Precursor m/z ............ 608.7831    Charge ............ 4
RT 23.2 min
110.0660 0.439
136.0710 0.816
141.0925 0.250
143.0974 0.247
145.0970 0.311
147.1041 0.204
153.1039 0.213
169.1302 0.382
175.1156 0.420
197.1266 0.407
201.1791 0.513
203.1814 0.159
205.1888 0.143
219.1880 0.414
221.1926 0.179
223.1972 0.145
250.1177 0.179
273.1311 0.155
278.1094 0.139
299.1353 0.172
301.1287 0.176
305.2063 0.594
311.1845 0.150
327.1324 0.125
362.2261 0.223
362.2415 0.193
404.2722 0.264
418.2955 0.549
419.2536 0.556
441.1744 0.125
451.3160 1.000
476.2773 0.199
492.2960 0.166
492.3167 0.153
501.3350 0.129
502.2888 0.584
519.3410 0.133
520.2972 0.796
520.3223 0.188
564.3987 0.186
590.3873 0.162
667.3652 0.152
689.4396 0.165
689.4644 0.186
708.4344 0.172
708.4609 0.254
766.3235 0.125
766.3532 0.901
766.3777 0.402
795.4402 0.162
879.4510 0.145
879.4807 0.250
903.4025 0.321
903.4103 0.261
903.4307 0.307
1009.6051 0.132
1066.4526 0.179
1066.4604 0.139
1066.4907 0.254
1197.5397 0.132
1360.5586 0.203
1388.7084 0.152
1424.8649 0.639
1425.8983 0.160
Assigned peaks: 175.1156 = y1 | 362.2261 = b1 | 419.2536 = b2 | 441.1744 = internal NYY | 492.3167 = a3 | 502.2888 = b3-H2O | 520.2972 = b3 | 667.3652 = b4 | 766.3532 = y7 | 795.4402 = b5 | 903.4103 = y8 | 1066.4604 = y9 | 1360.5586 = y11
First choice: [+304.2054]-GGTFQNYYMYHGGTNFDR
Confidence: 99%
Elemental formula: C102[13C]7H150N29[15N]O32S
Backbone bonds with an ion: 10 of 17
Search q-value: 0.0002
Stretches of unproven order: N6-Y7, Y8-M9, G12-D17

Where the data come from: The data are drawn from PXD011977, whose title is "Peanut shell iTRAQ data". Derived from Arachis hypogaea. Sample details: run type: fraction series; material: shell; extract: high-pH reversed-phase peptide fraction; itraq channels: mixed treatment conditions. Proteins were digested with trypsin. Recorded on TripleTOF 5600.